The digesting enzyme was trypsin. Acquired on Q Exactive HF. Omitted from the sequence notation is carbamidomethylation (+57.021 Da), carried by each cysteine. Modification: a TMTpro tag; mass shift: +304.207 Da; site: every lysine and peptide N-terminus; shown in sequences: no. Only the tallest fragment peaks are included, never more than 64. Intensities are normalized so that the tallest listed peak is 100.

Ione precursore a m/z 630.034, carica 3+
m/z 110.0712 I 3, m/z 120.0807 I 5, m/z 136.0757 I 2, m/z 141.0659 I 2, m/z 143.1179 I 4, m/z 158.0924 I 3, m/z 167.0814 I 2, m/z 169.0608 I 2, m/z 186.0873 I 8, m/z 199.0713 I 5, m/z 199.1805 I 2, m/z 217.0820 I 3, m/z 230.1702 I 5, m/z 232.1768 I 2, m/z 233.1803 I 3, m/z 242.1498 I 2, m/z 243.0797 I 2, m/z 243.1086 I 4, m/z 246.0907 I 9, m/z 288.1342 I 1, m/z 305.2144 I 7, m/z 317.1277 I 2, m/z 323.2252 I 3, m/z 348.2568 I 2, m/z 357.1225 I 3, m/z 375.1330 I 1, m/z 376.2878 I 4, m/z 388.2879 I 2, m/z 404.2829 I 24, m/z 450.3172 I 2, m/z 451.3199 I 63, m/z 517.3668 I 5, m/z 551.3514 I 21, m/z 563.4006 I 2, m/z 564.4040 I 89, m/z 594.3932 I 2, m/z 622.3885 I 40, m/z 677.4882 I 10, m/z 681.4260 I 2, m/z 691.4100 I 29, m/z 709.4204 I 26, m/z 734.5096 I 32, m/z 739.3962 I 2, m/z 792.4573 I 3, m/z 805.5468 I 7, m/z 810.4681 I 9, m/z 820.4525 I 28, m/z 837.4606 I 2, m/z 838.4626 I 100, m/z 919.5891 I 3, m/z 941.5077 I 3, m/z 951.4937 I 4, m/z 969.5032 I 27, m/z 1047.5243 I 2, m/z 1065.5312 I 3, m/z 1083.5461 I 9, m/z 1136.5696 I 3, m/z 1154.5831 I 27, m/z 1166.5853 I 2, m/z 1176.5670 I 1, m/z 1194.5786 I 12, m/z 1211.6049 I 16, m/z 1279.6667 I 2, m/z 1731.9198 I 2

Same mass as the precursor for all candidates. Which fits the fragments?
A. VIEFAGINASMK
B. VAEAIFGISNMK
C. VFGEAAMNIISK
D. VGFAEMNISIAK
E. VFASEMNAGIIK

Option E. Matches (b and y ions) = 3 for A, 2 for B, 3 for C, 2 for D and 15 for E.

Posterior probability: 99%
Annotated peaks: 838.4626 b5; 564.4040 y2; 451.3199 y1; 622.3885 b3; 734.5096 y4; 691.4100 b4-H2O; 820.4525 b5-H2O; 1154.5831 b8; 969.5032 b6; 709.4204 b4; 404.2829 b1; 551.3514 b2; 1211.6049 b9; 1194.5786 b9-NH3; 677.4882 y3; 1083.5461 b7; 246.0907 MN internal; 810.4681 a5; 186.0873 NA internal; 305.2144 cleaved tag; 805.5468 y5; 120.0807 imm F; 199.0713 SE-H2O internal; 376.2878 a1; 951.4937 b6-H2O; 243.1086 NAG internal; 1136.5696 b8-H2O; 1065.5312 b7-H2O; 357.1225 EMN-H2O internal; 919.5891 y6; 217.0820 SE internal; 158.0924 NA-CO internal; 941.5077 a6; 317.1277 MNA internal; 594.3932 a3; 681.4260 a4; 242.1498 AGI internal; 375.1330 EMN internal